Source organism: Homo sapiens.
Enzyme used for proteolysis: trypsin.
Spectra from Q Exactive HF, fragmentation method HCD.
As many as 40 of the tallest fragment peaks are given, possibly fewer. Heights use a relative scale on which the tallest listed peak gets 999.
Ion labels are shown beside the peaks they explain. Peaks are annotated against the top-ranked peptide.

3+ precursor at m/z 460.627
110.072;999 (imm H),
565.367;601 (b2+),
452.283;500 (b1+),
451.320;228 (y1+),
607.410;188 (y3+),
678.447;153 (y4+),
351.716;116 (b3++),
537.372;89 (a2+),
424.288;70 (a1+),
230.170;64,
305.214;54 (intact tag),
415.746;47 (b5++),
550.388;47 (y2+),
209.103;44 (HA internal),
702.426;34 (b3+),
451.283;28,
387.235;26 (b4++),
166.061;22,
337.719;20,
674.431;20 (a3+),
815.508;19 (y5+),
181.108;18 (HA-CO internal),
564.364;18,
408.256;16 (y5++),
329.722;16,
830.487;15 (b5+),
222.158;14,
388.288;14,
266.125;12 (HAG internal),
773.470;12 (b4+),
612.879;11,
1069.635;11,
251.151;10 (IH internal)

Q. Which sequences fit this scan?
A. (+304.21)-FIHAGVK(+304.21)
Assignment confidence: secure
Close rivals: -

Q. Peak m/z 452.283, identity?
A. The ion observed at m/z 452.283 is b1+. It represents the first residue (F), charge 1+.

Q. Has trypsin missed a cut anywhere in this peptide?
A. Missed cleavages: none.

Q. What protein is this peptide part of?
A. Serine/threonine-protein phosphatase CPPED1 (CPPED1, Q9BRF8), residues 235 to 241.

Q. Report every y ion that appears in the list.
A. y1, y2, y3, y4 and y5.